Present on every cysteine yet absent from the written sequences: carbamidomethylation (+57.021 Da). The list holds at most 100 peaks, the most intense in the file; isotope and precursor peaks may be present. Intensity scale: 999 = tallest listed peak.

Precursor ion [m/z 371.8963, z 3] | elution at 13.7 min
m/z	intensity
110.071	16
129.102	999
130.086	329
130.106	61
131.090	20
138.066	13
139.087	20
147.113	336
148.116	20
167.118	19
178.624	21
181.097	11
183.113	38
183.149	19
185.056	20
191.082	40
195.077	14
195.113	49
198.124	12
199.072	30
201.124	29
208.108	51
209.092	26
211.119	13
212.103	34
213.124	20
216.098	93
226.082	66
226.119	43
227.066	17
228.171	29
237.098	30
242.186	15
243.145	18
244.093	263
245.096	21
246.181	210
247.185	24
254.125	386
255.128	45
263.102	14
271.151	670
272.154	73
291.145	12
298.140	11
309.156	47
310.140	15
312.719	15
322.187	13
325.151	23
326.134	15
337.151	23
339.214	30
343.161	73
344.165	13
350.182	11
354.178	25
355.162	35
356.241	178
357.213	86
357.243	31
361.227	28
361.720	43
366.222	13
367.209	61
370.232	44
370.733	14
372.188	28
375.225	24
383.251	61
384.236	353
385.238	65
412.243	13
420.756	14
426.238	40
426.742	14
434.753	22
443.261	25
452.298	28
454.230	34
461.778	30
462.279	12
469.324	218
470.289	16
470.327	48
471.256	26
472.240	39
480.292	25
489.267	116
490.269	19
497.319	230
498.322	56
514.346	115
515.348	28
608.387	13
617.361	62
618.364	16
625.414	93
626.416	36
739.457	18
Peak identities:
147.113 y1 +K
246.181 y2 +V
375.225 y3 +E
489.267 y4 +N
617.361 y5 +K
271.151 b2 +NR
384.236 b3 +I
497.319 b4 +I
625.414 b5 +K
739.457 b6 +N
370.232 b6++
434.753 b7++ +E
129.102 y1-H2O
130.086 y1-NH3
228.171 y2-H2O
357.213 y3-H2O
471.256 y4-H2O
472.240 y4-NH3
254.125 b2-NH3
367.209 b3-NH3
480.292 b4-NH3
608.387 b5-NH3
361.227 b6-H2O++
361.720 b6-NH3++
426.238 b7-NH3++
356.241 a3
469.324 a4
366.222 precursor-NH3+++
216.098 int NE-CO
226.082 int NE-H2O
242.186 int IK
243.145 int KN
244.093 int NE
325.151 int NEV-H2O
343.161 int NEV
354.178 int KNE-H2O
372.188 int KNE
130.106 y1-H2O isotope
131.090 y1-NH3 isotope
148.116 y1 isotope
245.096 int NE isotope
247.185 y2 isotope
255.128 b2-NH3 isotope
272.154 b2 isotope
344.165 int NEV isotope
357.243 a3 isotope
370.733 b6++ isotope
385.238 b3 isotope
426.742 b7-NH3++ isotope
470.327 a4 isotope
490.269 y4 isotope
498.322 b4 isotope
618.364 y5 isotope
626.416 b5 isotope
Matches:
1) NRIIKNEVK (very high, 99%)
PTMs: none; Chemical formula: C48H88N16O14; Theoretical neutral mass: 1112.6666 Da; Precursor mass error: +0.4 ppm; Matched intensity: 83%; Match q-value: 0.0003; From protein: Large ribosomal subunit protein eL14 (RPL14, P50914); Position in protein: 120-128; Organism: Homo sapiens; Precursor neutral mass: 1112.667 Da; Order not fixed by the main ion series: N1-R2

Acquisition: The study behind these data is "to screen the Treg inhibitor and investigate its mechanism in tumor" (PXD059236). Source species: Homo sapiens. Sample conditions: strain: HEK293T expressing RUNX1-Clu-Myc; genotype: overexpression of RUNX1-Clu-Myc; treatment: MG132 then Lanatoside C; dose: MG132 5 µM; time: MG132 1 h, then Lanatoside C 6 h. Protein cleavage by trypsin. Mass spectrometer Orbitrap Fusion Lumos, fragmentation HCD.